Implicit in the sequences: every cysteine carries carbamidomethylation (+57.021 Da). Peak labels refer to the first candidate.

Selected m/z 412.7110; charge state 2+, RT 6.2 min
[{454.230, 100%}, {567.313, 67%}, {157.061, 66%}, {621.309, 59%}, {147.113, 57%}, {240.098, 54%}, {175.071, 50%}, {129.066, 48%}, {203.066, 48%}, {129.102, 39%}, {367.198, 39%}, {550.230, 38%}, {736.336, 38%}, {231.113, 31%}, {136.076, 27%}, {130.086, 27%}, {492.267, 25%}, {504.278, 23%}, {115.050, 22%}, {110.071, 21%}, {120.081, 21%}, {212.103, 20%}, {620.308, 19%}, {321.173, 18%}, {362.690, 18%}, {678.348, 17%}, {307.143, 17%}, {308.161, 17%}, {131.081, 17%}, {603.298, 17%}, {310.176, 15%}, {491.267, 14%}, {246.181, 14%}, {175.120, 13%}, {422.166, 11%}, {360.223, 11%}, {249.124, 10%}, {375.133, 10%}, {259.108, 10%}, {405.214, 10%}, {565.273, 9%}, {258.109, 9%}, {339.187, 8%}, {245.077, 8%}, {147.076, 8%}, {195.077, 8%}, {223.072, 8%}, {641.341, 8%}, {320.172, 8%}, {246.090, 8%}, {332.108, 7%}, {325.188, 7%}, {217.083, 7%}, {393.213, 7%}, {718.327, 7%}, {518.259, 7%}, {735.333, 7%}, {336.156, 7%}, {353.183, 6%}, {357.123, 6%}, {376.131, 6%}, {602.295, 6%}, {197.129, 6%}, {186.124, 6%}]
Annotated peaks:
147.113  y1 +K
310.176  y2 +Y
367.198  y3 +G
454.230  y4 +S
567.313  y5 +L
258.109  b2 +EQ
129.102  y1-H2O
130.086  y1-NH3
678.348  y6-NH3
339.187  y6-H2O^2
240.098  b2-H2O
353.183  b3-H2O
136.076  Y immonium
Putative IDs:
* EQLSGYK (prob. 0.98)
Mods: none
Calculated mass: 823.4076 Da
Precursor mass error: -0.2 ppm
Share of listed intensity explained: 34%
Bonds covered: 5 of 6
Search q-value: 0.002
Source protein: Serine/threonine-protein kinase TAO2 (TAOK2, Q9UL54)
Observed mass: 823.407 Da

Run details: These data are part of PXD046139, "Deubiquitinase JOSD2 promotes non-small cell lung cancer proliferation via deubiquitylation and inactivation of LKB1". Source species: Homo sapiens. Experimental condition: material: cell lysate affinity pull-down. The proteins were cleaved with trypsin. Setup: Q Exactive Plus, HCD.